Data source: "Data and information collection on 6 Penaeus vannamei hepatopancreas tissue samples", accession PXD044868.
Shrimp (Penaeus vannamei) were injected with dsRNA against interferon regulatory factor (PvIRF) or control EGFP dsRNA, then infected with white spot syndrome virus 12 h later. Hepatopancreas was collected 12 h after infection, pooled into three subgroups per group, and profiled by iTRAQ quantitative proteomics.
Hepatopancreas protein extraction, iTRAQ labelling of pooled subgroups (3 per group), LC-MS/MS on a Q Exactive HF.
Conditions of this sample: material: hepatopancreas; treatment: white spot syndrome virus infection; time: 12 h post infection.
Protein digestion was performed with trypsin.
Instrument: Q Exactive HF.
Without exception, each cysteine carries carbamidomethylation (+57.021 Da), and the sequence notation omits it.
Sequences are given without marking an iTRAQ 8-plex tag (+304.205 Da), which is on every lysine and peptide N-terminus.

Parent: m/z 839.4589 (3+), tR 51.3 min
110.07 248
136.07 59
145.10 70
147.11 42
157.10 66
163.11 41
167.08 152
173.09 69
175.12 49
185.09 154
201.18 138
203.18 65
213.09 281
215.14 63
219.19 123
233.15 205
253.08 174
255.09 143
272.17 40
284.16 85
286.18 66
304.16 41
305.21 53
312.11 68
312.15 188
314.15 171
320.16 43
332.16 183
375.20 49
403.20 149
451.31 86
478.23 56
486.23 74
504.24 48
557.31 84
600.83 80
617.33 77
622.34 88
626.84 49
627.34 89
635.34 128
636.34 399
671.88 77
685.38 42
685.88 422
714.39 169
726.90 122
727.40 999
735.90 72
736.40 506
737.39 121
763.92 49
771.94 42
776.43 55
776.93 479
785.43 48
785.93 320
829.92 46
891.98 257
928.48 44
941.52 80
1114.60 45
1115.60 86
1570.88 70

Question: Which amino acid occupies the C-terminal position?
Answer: Leucine or isoleucine (L/I)

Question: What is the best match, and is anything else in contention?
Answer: KCSESAVTVPDVPSFATL - high, 99%

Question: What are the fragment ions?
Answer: [(727.40, "b8-H2O^2"), (736.40, "b8^2"), (776.93, "b9-H2O^2"), (685.88, "b7^2"), (636.34, "b6^2"), (785.93, "b9^2"), (213.09, "PD internal"), (891.98, "b11^2"), (233.15, "y2"), (312.15, "VPD internal"), (332.16, "PSF internal"), (314.15, "PSF-H2O internal"), (185.09, "PS internal"), (167.08, "PS-H2O internal"), (403.20, "PSFA internal"), (635.34, "y6"), (627.34, "b6-H2O^2"), (284.16, "VPS internal"), (557.31, "b4^2"), (941.52, "b12^2"), (600.83, "b5^2"), (617.33, "y6-H2O"), (173.09, "AT internal"), (157.10, "PS-CO internal"), (215.14, "y2-H2O"), (504.24, "PSFAT internal"), (928.48, "y9-H2O"), (320.16, "FAT internal")]

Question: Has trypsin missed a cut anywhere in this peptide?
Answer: 1: after K1.

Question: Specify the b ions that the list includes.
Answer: b4, b5, b6, b7, b8, b9, b11 and b12.